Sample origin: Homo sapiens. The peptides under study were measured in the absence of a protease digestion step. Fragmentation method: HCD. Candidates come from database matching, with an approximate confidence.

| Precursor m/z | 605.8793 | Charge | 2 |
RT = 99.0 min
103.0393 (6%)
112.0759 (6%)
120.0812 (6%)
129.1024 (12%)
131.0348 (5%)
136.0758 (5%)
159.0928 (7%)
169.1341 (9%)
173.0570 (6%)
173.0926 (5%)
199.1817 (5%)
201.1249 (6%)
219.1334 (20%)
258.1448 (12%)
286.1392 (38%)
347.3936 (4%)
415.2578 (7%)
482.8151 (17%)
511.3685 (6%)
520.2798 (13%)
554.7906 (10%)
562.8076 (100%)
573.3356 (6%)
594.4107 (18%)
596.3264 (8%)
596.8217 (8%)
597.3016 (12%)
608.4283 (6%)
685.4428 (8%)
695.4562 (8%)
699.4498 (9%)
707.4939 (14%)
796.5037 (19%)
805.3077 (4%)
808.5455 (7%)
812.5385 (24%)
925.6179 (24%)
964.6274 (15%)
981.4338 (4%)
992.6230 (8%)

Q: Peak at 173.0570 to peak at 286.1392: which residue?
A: A difference of 113.0822 is observed; it matches leucine or isoleucine (L/I), residue mass 113.0841.

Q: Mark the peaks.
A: 219.1334 [y(2)], 415.2578 [y(4)], 699.4498 [y(6)], 812.5385 [y(7)], 925.6179 [y(8)], 173.0570 [b(2)], 286.1392 [b(3)], 796.5037 [b(7)], 992.6230 [b(9)], 201.1249 [y(2)-18], 258.1448 [a(3)], 964.6274 [a(9)], 511.3685 [internal IIRK]

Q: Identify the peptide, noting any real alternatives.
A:
1. DGLIIRKPVTV, 99%

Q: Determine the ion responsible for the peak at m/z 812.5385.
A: m/z 812.5385 is identified as y(7), representing the last 7 residues (IRKPVTV), charge 1+.